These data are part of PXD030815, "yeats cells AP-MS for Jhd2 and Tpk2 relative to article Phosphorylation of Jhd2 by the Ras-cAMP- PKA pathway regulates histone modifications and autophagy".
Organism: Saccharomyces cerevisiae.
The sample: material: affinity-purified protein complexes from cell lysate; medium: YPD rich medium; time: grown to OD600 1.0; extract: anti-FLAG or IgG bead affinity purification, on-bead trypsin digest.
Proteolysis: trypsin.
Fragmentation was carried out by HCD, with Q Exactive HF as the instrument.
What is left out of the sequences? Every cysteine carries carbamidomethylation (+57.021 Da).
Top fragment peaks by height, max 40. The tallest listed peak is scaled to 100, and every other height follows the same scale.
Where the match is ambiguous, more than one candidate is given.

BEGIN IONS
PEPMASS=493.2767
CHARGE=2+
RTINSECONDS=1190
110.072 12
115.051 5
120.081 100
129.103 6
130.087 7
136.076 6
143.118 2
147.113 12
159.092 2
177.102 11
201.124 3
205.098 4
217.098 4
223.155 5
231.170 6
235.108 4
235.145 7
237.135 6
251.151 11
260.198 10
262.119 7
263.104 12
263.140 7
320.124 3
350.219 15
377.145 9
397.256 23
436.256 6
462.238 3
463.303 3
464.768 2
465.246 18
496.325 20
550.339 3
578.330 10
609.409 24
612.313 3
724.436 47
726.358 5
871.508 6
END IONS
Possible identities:
1. GGFDLVHIK (prob. 99%)
Chemical formula: C46H72N12O12
Mass error: -0.4 ppm
Matched intensity: 88%
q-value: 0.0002
Protein: Small ribosomal subunit protein eS4B (RPS4B, P0CX36)
Protein positions: 203-211
Taxon: Saccharomyces cerevisiae
Observed mass: 984.539 Da
Stretches of unproven order: none
Ions assigned: 110.07: imm(H); 115.05: b2; 120.08: imm(F); 129.10: y1-H2O; 130.09: y1-NH3; 147.11: y1; 177.10: GF-CO internal; 205.10: GF internal; 223.16: HI-CO internal; 235.11: FD-CO internal; 237.14: VH internal; 251.15: HI internal; 260.20: y2; 262.12: b3; 263.10: FD internal; 320.12: GFD internal; 350.22: LVH internal; 377.15: b4; 397.26: y3; 436.26: y7^2+; 463.30: LVHI internal; 464.77: y8^2+; 465.25: DLVH internal; 496.33: y4; 609.41: y5; 724.44: y6; 726.36: b7; 871.51: y7